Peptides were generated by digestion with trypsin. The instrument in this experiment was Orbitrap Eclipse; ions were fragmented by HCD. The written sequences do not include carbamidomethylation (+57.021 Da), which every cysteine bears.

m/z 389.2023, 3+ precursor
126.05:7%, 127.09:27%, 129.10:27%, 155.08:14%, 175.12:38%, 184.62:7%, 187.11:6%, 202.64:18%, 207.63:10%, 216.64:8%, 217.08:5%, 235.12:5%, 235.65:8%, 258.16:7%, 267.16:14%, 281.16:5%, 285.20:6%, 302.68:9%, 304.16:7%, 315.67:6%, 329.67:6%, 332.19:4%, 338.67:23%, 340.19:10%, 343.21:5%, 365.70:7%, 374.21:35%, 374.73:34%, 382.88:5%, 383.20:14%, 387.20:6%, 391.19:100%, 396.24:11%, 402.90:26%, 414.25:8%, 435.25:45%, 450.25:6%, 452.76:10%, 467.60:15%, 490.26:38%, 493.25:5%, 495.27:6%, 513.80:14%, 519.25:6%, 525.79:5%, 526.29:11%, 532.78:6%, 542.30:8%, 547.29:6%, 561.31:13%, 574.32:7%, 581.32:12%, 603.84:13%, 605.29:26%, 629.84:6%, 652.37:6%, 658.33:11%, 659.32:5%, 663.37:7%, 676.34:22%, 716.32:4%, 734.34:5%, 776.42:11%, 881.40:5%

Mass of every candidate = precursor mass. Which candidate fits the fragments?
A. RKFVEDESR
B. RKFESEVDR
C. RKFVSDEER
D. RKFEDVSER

D = RKFEDVSER. b and y ions that find a matching peak: 6 for A, 8 for B, 6 for C and 13 for D.

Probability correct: 0.99
What each peak is:
y1	175.12
internal VS	187.11
b3-H2O++	207.63
b3++	216.64
internal SE	217.08
b4++	281.16
b2	285.20
y2	304.16
b5-H2O++	329.67
b5++	338.67
prec-H2O+++	383.20
y3	391.19
y4	490.26
b4	561.31
y5	605.29
b5-H2O	658.33
b5	676.34
y6-H2O	716.32
y6	734.34
y7	881.40